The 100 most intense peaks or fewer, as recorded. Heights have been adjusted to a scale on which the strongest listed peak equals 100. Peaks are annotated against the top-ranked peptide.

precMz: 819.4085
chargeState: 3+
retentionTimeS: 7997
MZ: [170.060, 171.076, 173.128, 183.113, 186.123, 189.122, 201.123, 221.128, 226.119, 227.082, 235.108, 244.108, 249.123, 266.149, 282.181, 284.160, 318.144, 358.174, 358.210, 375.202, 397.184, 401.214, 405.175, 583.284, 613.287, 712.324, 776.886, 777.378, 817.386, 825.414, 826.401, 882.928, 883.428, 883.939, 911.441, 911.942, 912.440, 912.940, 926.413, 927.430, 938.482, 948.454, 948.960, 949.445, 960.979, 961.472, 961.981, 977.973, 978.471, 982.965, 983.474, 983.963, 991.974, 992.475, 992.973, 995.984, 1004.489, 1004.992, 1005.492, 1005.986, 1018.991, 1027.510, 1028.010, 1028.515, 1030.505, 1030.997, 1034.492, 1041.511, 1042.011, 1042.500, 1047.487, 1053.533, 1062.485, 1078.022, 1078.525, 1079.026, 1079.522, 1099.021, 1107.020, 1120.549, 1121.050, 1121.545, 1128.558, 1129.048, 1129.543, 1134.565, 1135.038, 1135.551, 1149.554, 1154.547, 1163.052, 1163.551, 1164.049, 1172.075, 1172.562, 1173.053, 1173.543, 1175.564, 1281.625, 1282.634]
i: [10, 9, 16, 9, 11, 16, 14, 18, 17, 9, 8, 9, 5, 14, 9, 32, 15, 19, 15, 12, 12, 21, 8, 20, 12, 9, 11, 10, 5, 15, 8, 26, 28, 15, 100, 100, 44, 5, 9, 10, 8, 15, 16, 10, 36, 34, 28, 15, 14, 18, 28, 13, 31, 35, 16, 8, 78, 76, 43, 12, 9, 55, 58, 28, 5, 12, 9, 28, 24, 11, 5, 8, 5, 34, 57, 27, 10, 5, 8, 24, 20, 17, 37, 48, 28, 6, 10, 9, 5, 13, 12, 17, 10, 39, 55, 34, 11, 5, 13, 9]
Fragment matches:
189.122: y(2) +GL
375.202: y(3) +W
712.324: y(6) +E[Cation:Na]SV
825.414: y(7) +L
938.482: y(8) +I
1281.625: y(11) +QTN
776.886: y(13)^2+ +RD
882.928: y(15)^2+ +PD
911.441: y(16)^2+ +G
960.979: y(17)^2+ +V
1004.489: y(18)^2+ +S
1078.022: y(19)^2+ +F
1128.558: y(20)^2+ +T
1172.075: y(21)^2+ +S
201.123: b(2) +IS
1175.564: b(11)
948.454: b(17)^2+
991.974: b(18)^2+ +S
1041.511: b(19)^2+ +V
1134.565: b(20)^2+ +W
1163.052: b(21)^2+ +G
995.984: y(18)-17^2+
183.113: b(2)-18
284.160: b(3)-18
982.965: b(18)-18^2+
983.474: b(18)-17^2+
1154.547: b(21)-17^2+
173.128: a(2)
221.128: TF-28 internal
235.108: FS internal
244.108: WG internal
249.123: TF internal
883.428: y(15)^2+ iso1
911.942: y(16)^2+ iso1
912.440: y(16)^2+ iso2
912.940: y(16)^2+ iso3
948.960: b(17)^2+ iso1
961.472: y(17)^2+ iso1
961.981: y(17)^2+ iso2
992.475: b(18)^2+ iso1
992.973: b(18)^2+ iso2
1004.992: y(18)^2+ iso1
1005.492: y(18)^2+ iso2
1005.986: y(18)^2+ iso3
1042.011: b(19)^2+ iso1
1078.525: y(19)^2+ iso1
1079.026: y(19)^2+ iso2
1079.522: y(19)^2+ iso3
1163.551: b(21)^2+ iso1
1164.049: b(21)^2+ iso2
1282.634: y(11) iso1
Rank 1: ISTFSVGPDRDQTNILESVWGL plus a sodium ion in place of a proton (+21.982 Da), site not determined
Assignment confidence: 0.90
Other candidates: none in contention
From protein: Adenylosuccinate synthetase (purA, Q8DW14)
Position in protein: 408-429
Taxon: Streptococcus mutans
Measured neutral mass: 2455.204 Da

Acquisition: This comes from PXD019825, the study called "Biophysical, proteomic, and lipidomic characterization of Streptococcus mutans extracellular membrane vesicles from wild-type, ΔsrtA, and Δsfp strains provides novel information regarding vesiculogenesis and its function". Organism(s): Streptococcus mutans serotype C. Conditions of this sample: material: cytoplasmic membrane; medium: Terleckyj defined medium; genotype: sfp deletion. The protease here was trypsin. Instrument for these spectra: Q Exactive HF.